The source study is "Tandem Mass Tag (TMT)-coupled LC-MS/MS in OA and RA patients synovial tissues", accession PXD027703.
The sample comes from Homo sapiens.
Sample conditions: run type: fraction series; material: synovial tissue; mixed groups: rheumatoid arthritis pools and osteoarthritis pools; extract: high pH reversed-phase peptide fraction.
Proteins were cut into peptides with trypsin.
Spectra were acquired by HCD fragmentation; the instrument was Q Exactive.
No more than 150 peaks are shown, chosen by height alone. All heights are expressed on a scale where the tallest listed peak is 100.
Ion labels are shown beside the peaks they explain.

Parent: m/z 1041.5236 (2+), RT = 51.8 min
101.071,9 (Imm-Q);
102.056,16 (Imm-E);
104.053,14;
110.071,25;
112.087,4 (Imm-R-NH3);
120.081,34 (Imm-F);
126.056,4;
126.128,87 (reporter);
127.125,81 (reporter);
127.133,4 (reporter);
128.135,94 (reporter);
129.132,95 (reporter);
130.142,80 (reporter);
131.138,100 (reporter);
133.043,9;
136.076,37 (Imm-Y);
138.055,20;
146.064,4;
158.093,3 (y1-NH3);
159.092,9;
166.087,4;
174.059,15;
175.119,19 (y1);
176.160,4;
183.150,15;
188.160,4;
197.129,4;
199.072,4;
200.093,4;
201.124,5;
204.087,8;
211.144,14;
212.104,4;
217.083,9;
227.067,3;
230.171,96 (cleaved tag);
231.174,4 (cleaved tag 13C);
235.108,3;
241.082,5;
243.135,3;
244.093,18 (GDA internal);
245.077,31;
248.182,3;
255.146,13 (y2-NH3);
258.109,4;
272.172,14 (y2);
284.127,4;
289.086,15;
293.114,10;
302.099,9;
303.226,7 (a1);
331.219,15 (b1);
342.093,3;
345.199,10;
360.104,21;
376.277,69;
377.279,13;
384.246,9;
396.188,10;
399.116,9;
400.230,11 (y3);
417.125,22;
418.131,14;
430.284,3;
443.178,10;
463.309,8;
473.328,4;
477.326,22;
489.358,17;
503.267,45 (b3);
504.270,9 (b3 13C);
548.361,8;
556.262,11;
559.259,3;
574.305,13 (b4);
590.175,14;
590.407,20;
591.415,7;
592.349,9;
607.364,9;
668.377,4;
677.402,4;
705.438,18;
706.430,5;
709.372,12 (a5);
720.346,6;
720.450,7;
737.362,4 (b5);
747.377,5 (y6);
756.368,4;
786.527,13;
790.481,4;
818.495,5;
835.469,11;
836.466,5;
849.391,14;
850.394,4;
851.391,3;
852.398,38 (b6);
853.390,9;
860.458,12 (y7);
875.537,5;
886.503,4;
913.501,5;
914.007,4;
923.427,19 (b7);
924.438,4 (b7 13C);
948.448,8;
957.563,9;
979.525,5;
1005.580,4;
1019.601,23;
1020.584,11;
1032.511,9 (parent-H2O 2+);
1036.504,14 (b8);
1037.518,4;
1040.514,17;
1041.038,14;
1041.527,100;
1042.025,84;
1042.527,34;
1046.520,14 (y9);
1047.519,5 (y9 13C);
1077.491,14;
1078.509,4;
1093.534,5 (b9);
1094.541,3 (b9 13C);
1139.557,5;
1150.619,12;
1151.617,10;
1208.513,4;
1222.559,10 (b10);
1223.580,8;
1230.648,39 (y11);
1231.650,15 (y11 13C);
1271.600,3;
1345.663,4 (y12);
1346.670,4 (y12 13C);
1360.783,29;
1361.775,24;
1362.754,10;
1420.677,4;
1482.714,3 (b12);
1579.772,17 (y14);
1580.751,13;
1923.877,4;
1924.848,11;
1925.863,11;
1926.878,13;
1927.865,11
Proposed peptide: (tmt)-TGDAYDAIGELFAEQPR
Probability correct: 99%
Molecular formula: C89[13C]4H141N22[15N]O31
Theoretical neutral mass: 2081.0268 Da
Error: +2.8 ppm
From protein: Sorting nexin-18 (SNX18, Q96RF0)
Residues: 496-512
Organism: Homo sapiens
Residues the ladder does not order: G2-D3, A13-E14